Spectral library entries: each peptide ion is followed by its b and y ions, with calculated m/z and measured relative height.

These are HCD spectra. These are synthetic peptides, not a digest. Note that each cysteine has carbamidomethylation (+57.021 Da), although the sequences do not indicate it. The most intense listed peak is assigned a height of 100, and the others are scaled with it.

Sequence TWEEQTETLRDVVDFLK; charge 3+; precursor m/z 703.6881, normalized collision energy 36
147.113 96 y1
260.197 48 y2
288.134 100 b2
407.265 50 y3
417.177 12 b3
522.292 20 y4
546.219 4 b4
603.348 6 y10++
621.361 5 y5
667.869 7 y11++
718.393 18 y12++
720.429 6 y6
782.422 18 y13++
846.944 26 y14++
911.465 45 y15++
1205.689 8 y10
1334.731 6 y11
1435.779 10 y12

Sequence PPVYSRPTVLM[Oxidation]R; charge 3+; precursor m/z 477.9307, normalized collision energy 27
175.119 2 y1
195.113 2 b2
350.692 2 b6++
488.274 4 y8++
555.819 1 b10++
569.805 33 y9++
619.340 25 y10++
629.337 2 b11++
667.866 100 y11++
732.407 2 y6

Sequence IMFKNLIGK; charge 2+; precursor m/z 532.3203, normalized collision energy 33
147.113 30 y1
204.134 58 y2
245.132 32 b2
317.218 14 y3
336.724 4 y6++
392.200 4 b3
410.258 34 y7++
430.302 10 y4
475.778 58 y8++
520.295 4 b4
544.345 30 y5
634.338 16 b5
672.440 37 y6
747.422 27 b6
819.509 100 y7
860.506 7 b7
917.528 2 b8
950.549 38 y8

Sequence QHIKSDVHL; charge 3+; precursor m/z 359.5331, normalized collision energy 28
132.102 62 y1
266.125 12 b2
269.161 98 y2
285.648 4 y5++
349.695 38 y6++
368.229 62 y3
379.209 15 b3
406.237 17 y7++
473.249 10 b8++
474.767 17 y8++
483.256 29 y4
570.288 100 y5
698.383 33 y6
811.467 6 y7

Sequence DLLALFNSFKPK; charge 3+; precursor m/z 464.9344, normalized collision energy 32
147.113 17 y1
229.118 100 b2
244.166 87 y2
342.202 17 b3
372.261 22 y3
413.239 13 b4
434.240 30 y7++
490.782 30 y8++
519.329 17 y4
526.300 26 y9++
582.842 13 y10++
606.361 39 y5
720.404 91 y6
867.472 83 y7
980.556 26 y8

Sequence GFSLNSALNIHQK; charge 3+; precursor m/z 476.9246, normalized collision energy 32
147.113 30 y1
205.097 70 b2
275.171 33 y2
292.129 30 b3
320.182 4 y5++
376.724 11 y6++
412.230 93 y3
455.759 30 y8++
512.780 70 y9++
525.314 33 y4
569.322 19 y10++
612.838 37 y11++
639.357 89 y5
752.441 100 y6
823.478 59 y7
910.510 70 y8
1024.553 63 y9

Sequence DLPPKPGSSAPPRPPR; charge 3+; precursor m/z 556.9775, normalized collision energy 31
229.118 7 b2
559.807 100 y11++
623.854 14 y12++
672.381 97 y13++
720.907 48 y14++

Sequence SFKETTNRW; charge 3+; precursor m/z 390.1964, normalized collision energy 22
205.097 5 y1
235.108 12 b2
238.124 3 y3++
246.626 2 b4++
288.648 7 y4++
297.150 4 b5++
339.172 4 y5++
347.674 3 b6++
361.198 13 y2
363.203 2 b3
467.741 100 y7++
475.241 89 y3
482.746 6 b8++
492.245 8 b4
541.275 56 y8++
576.289 34 y4
593.293 13 b5
677.337 13 y5
694.341 2 b6
806.379 17 y6

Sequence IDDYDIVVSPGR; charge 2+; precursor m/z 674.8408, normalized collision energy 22
229.118 16 b2
329.193 34 y3
344.145 23 b3
416.225 99 y4
507.209 13 b4
515.294 75 y5
560.785 1 y10++
614.362 100 y6
622.235 44 b5
727.446 32 y7
735.320 33 b6
834.388 28 b7
842.473 41 y8
933.456 23 b8
1005.536 12 y9
1020.488 6 b9
1120.563 25 y10
1235.590 13 y11

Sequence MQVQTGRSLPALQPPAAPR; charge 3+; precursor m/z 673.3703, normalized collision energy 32
175.119 2 y1
256.153 10 y5++
260.106 31 b2
272.172 3 y2
304.679 28 y6++
343.209 2 y3
359.175 7 b3
414.246 3 y4
444.721 3 b8++
501.263 3 b9++
509.296 2 y10++
511.299 26 y5
549.790 2 b10++
585.308 4 b11++
608.352 100 y6
609.354 25 y12++
641.850 1 b12++
715.915 3 y14++
736.410 13 y7
766.439 7 y15++
801.404 2 b7
830.468 18 y16++
849.494 4 y8
880.002 34 y17++
888.436 4 b8
920.531 4 y9
944.032 3 y18++
1001.520 17 b9
1017.584 11 y10
1169.609 8 b11
1282.694 9 b12
1410.752 7 b13

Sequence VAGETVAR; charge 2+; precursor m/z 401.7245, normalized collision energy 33
171.113 23 b2
175.119 61 y1
228.134 4 b3
246.156 8 y2
345.224 6 y3
446.272 28 y4
557.293 4 b6
575.315 9 y5
632.336 100 y6
703.373 72 y7

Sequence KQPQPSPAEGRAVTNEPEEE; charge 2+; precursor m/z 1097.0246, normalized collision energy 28
257.161 10 b2
277.103 2 y2
482.272 12 b4
503.198 28 y4
624.328 2 b12++
632.241 3 y5
666.357 3 b6
746.284 1 y6
764.350 4 y14++
781.408 1 b15++
845.929 14 b16++
856.392 27 y16++
894.455 1 b17++
920.421 2 y17++
958.977 6 b18++
963.489 4 b9
968.948 100 y18++
1023.498 10 b19++
1032.977 8 y19++
1230.560 8 y11
1346.718 3 b13
1359.602 1 y12
1527.692 10 y14
1614.724 2 y15
1690.851 4 b16
1711.777 29 y16
1936.888 14 y18

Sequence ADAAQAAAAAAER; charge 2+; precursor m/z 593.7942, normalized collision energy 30
175.119 7 y1
187.071 17 b2
258.108 58 b3
329.146 30 b4
375.199 10 y3
446.236 18 y4
457.204 14 b5
517.273 27 y5
528.241 11 b6
588.310 50 y6
599.278 4 b7
659.347 88 y7
670.315 4 b8
730.384 100 y8
858.443 62 y9
929.480 12 y10
1000.517 5 y11